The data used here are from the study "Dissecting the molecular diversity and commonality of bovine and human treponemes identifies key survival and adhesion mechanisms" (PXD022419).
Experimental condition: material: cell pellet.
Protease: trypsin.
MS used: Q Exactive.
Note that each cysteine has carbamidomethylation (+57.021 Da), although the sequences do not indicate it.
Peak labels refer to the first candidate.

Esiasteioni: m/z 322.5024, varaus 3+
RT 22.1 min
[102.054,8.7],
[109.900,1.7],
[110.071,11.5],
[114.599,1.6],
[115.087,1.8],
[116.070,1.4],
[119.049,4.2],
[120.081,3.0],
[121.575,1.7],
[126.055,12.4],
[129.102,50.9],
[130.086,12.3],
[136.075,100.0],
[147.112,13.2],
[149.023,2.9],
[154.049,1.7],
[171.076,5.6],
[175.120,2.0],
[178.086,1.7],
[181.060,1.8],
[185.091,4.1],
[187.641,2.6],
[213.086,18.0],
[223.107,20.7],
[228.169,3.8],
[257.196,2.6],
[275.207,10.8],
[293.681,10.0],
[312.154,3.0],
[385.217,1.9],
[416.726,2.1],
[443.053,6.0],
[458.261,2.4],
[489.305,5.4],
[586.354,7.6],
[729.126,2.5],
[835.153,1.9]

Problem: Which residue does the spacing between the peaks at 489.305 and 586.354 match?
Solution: Observed 97.049, residue mass 97.053, matched to proline (P).

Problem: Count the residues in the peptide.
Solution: The peptide is 8 residues long.

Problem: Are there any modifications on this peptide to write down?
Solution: Modifications to report: none.

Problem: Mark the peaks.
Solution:
y(1)+ +K 147.11
y(2)+ +K 275.21
y(3)++ +V 187.64
y(4)+ +D 489.31
y(5)+ +P 586.35
y(5)++ 293.68
y(1)-H2O+ 129.10
y(1)-NH3+ 130.09
y(2)-H2O+ 257.20
a(1)+ 102.05
int PD-CO 185.09
int PD 213.09
int VK 228.17
int PDV 312.15
imm. Y 136.08

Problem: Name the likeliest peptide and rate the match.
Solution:
1) ESYPDVKK, probability 99%

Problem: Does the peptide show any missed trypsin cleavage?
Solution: 1; cleavage was missed after K7.